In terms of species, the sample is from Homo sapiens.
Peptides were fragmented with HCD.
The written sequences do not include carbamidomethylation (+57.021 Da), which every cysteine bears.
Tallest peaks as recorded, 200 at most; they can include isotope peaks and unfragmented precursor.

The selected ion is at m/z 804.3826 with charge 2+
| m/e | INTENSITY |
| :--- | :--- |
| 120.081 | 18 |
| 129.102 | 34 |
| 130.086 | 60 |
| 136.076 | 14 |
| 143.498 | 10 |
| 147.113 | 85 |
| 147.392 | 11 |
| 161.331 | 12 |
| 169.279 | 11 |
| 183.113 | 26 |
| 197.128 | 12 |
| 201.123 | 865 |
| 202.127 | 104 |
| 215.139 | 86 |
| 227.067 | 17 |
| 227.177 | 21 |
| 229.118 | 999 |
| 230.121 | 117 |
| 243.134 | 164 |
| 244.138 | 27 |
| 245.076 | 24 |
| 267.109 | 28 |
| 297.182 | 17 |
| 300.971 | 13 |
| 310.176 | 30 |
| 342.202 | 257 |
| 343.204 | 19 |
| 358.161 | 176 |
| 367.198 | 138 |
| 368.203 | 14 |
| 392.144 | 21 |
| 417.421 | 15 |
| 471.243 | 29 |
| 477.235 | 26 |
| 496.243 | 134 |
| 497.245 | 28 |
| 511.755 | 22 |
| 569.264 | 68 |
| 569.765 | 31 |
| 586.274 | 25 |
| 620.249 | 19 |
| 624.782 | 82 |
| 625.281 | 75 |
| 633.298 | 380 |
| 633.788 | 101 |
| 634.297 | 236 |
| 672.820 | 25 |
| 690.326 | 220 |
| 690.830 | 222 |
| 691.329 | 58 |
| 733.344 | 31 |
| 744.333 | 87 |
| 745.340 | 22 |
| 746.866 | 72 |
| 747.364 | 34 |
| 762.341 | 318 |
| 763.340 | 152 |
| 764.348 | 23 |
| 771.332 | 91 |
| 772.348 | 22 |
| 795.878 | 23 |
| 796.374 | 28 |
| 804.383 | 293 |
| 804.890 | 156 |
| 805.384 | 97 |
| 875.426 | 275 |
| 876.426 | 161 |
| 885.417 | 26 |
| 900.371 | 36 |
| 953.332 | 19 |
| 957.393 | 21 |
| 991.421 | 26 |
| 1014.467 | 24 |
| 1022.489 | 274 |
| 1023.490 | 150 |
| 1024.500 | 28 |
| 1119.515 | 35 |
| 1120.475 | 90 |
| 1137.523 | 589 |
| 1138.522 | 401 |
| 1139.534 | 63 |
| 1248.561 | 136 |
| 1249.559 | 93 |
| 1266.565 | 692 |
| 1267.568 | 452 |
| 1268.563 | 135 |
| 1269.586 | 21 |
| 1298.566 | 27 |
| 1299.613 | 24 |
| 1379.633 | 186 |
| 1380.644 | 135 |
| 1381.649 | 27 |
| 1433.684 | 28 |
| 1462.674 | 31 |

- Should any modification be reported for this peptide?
  Negative.

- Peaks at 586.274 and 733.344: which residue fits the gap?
  They sit 147.070 apart, and that matches phenylalanine (F) (residue mass 147.068).

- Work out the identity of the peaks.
  120.081 = imm(F), 129.102 = y1-H2O, 130.086 = y1-NH3, 136.076 = imm(Y), 147.113 = y1, 201.123 = a2, 202.127 = a2 13C, 215.139 = internal-LE-CO, 227.067 = internal-ED-H2O, 227.177 = internal-LL, 229.118 = b2, 230.121 = b2 13C, 243.134 = internal-LE, 244.138 = internal-LE 13C, 245.076 = internal-ED, 267.109 = internal-EH, 310.176 = y2, 342.202 = b3, 343.204 = b3 13C, 358.161 = internal-LED, 367.198 = y3, 368.203 = y3 13C, 392.144 = internal-EDF, 471.243 = b4, 496.243 = y4, 497.245 = y4 13C, 511.755 = y8^2, 569.264 = y9^2, 569.765 = y9^2 13C, 586.274 = b5, 624.782 = y10-H2O^2, 625.281 = y10-H2O^2 13C, 633.298 = y5, 633.788 = y10^2, 634.297 = y5 13C, 690.326 = y11^2, 690.830 = y11^2 13C, 691.329 = y11^2 13C2, 733.344 = b6, 744.333 = y6-H2O, 745.340 = y6-H2O 13C, 746.866 = y12^2, 747.364 = y12^2 13C, 762.341 = y6, 763.340 = y6 13C, 764.348 = y6 13C2, 795.878 = p-NH3^2, 796.374 = p-NH3^2 13C, 804.383 = p^2, 804.890 = p^2 13C, 875.426 = y7, 876.426 = y7 13C, 1022.489 = y8, 1023.490 = y8 13C, 1024.500 = y8 13C2, 1119.515 = y9-H2O, 1137.523 = y9, 1138.522 = y9 13C, 1139.534 = y9 13C2, 1248.561 = y10-H2O, 1249.559 = y10-H2O 13C, 1266.565 = y10, 1267.568 = y10 13C, 1268.563 = y10 13C2, 1379.633 = y11, 1380.644 = y11 13C, 1381.649 = y11 13C2

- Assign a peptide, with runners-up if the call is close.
  DLLEDFLEHEGYK (99%)

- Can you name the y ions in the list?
  y1, y2, y3, y4, y5, y6, y7, y8, y9, y10, y11 and y12.

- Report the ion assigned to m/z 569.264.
  At m/z 569.264 the ion is y9^2, which denotes the last 9 residues (DFLEHEGYK), charge 2+.